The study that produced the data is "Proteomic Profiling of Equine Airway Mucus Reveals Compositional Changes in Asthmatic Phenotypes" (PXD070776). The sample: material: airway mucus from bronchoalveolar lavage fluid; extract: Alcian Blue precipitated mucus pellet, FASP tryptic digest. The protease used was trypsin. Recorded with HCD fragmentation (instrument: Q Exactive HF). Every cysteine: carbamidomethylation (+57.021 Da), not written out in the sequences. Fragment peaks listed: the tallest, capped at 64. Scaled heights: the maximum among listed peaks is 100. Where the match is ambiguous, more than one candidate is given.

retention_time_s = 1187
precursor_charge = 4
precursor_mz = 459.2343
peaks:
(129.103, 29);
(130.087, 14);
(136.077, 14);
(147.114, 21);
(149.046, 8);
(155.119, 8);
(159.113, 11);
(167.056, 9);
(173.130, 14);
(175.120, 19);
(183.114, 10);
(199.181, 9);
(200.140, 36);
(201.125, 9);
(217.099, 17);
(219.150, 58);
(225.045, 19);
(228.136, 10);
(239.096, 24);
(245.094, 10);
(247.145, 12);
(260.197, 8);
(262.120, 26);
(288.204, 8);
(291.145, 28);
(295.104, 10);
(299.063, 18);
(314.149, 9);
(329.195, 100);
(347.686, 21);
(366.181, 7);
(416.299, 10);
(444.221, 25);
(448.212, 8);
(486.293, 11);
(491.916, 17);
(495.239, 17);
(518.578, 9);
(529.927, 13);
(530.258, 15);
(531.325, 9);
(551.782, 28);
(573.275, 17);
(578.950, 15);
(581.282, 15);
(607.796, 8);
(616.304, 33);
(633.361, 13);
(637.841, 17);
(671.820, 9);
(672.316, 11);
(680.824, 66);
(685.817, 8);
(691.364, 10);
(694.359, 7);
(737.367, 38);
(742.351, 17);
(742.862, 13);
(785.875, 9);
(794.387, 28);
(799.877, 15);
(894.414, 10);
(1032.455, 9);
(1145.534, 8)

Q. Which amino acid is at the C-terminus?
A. R, arginine.

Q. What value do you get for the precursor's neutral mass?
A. 1832.908 Da, which is the difference m/z − 1.00728 multiplied by 4.

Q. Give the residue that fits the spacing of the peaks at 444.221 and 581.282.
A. They sit 137.061 apart, and that matches histidine (H) (residue mass 137.059).

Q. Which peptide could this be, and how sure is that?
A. VFNLEEHRN(+0.98)IHDGPR
Estimated probability: 0.95

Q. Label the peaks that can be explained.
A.
175.120	y1
200.140	int(NL-CO)
219.150	a2
228.136	int(NL)
247.145	b2
262.120	int(FN)
291.145	y5²⁺
329.195	y3
347.686	y6²⁺
366.181	int(N(+0.98)IH)
444.221	y4
491.916	y12³⁺
529.927	y13³⁺
530.258	y13³⁺ iso1
551.782	y9²⁺
578.950	y14³⁺
581.282	y5
607.796	y10-NH3²⁺
616.304	y10²⁺
671.820	y11-H2O²⁺
672.316	y11-NH3²⁺
680.824	y11²⁺
694.359	y6
737.367	y12²⁺
785.875	y13-NH3²⁺
794.387	y13²⁺